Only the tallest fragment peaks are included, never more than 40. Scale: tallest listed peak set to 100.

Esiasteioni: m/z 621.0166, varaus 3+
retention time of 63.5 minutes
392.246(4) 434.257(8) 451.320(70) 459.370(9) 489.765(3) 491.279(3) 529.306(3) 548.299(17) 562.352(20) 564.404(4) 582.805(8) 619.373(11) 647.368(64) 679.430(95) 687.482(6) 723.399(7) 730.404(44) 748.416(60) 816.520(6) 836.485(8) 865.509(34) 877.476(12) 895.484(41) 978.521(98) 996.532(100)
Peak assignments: y1 = 451.32; y3 = 679.43; y4 = 865.51; b1 = 434.26; b2 = 491.28; b3 = 548.30; b4 = 647.37; b5 = 748.42; b6 = 895.48; b7 = 996.53; y2-H2O = 562.35; b5-H2O = 730.40; b6-H2O = 877.48; b7-H2O = 978.52; a4 = 619.37
Peptide: [TMTpro]-EGGVTFTWVEK[TMTpro], probability 0.99
PTMs: a TMTpro tag on the N-terminus and a TMTpro tag on K11 | Calculated mass: 1860.0278 Da | Precursor mass error: +0.1 ppm | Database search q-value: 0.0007 | Species: Homo sapiens | Precursor neutral mass: 1860.028 Da | Order not fixed by the main ion series: V9-E10

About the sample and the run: The sample derives from Homo sapiens. Urea lysis, reduction/alkylation, Lys-C digestion, TMTpro 16-plex labelling, pooling, high-pH reversed-phase fractionation into 24 concatenated fractions; nanoLC C18 120-min gradient, Q Exactive HF-X, top-20 DDA. Sample details: run type: fraction series; extract: whole proteome (no phospho-enrichment); tmt channels: vehicle (DMSO) or ALK inhibitor (AL1), monoculture or coculture with fibroblasts, 4 replicates each; fraction: 17.